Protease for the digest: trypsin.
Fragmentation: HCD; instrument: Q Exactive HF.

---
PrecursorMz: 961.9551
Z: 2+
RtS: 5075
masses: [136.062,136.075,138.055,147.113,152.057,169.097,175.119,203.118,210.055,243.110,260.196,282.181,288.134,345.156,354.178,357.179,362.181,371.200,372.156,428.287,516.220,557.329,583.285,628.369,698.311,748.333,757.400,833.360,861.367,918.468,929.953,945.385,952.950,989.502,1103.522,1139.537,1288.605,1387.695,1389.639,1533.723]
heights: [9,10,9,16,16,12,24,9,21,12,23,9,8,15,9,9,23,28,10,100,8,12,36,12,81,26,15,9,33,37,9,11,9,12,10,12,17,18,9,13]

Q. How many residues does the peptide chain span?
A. It contains 20 residues.

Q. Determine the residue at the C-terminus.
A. Lysine (K).

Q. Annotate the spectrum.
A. {"428.287": "y4", "260.196": "y2", "1288.605": "y12", "147.113": "y1", "757.400": "y7", "1533.723": "y15", "989.502": "y9", "243.110": "b4", "628.369": "y6", "557.329": "y5", "1103.522": "y10", "282.181": "internal-PAL", "952.950": "parent-H2O²⁺", "516.220": "b7-H2O"}

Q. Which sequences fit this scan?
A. GAGGFGSTGQNTMEAEPALK [99%]

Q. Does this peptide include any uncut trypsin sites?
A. Count: 0.